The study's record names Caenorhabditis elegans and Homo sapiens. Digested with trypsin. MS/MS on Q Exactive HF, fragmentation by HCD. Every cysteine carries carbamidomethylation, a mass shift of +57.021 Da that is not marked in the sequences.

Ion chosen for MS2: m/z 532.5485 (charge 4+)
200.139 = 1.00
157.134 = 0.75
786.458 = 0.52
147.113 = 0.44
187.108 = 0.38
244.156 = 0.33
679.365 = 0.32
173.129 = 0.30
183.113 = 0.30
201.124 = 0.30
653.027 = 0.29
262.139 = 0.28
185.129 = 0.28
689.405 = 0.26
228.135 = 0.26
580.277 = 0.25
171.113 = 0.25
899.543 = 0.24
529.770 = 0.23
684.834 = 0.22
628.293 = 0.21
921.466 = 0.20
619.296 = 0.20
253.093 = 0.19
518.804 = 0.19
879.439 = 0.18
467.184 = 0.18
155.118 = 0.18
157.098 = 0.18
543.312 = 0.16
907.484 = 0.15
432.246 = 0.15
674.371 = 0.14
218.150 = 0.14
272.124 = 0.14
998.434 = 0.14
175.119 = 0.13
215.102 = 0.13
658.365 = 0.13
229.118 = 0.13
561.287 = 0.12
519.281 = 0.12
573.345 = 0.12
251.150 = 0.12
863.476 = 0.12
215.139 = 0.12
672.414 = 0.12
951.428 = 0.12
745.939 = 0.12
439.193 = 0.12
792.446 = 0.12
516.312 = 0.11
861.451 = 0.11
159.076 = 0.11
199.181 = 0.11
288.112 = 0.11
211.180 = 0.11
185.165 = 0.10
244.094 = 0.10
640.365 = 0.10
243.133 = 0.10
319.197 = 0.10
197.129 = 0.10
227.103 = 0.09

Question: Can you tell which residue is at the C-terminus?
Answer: Lysine, K.

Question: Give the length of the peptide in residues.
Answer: The peptide is 19 residues long.

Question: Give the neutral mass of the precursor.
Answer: Applying (m/z − 1.00728) × 4 yields 2126.165 Da.

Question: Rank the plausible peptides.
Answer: GLDVDHLVIEHINVQRAAK, 99%

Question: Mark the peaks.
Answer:
| m/z | ion |
|---|---|
| 200.139 | y2-H2O |
| 786.458 | y7 |
| 147.113 | y1 |
| 201.124 | y2-NH3 |
| 653.027 | y17³⁺ |
| 689.405 | y12²⁺ |
| 171.113 | b2 |
| 899.543 | y8 |
| 518.804 | y9²⁺ |
| 543.312 | y14³⁺ |
| 218.150 | y2 |
| 573.345 | y5 |
| 863.476 | y15-NH3²⁺ |
| 672.414 | y6 |
| 745.939 | y13²⁺ |

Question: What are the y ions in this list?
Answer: y1, y2, y5, y6, y7, y8, y9, y12, y13, y14 and y17.

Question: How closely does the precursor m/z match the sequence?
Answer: The theoretical value, m/z 532.5472, yields a relative error of +2.5 ppm.

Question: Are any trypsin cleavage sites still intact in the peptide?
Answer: The enzyme failed to cut after R16, giving a count of 1.

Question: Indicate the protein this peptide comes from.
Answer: Large ribosomal subunit protein uL22 (rpl-17, Q9BL19, Caenorhabditis elegans), residues 108 to 126.